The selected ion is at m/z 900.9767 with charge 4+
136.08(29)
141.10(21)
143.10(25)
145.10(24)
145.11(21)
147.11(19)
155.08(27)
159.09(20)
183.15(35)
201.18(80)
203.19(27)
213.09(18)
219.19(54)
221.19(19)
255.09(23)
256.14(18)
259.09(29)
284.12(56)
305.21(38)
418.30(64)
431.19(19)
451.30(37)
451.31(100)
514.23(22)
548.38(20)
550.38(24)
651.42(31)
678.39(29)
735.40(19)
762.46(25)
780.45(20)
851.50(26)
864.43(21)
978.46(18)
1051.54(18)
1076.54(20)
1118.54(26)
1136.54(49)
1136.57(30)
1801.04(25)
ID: [+304.2054]-LMEGENTGPINIGNPGEFTMTELAETVK[+304.2054]
Assignment confidence: 0.90
Formula: C142[13C]14H254N38[15N]2O52S2
Precursor error: +12.9 ppm
Neutral mass: 3599.878 Da
Order not shown by the fragments: M2-E3, N6-G8, P9-L23, A24-E25
Explained peaks: {"284.12": "int. PGE", "305.21": "cleaved tag", "418.30": "b1", "431.19": "int. PGEF", "451.31": "y1", "550.38": "y2", "651.42": "y3", "678.39": "b3", "735.40": "b4", "762.46": "y4-18", "851.50": "y5", "864.43": "b5", "1118.54": "b8-18", "1136.57": "b8"}

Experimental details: Sample from Arachis hypogaea. Recorded for this sample: run type: fraction series; material: shell; extract: high-pH reversed-phase peptide fraction; itraq channels: mixed treatment conditions. Protein cleavage by trypsin. Instrument | TripleTOF 5600.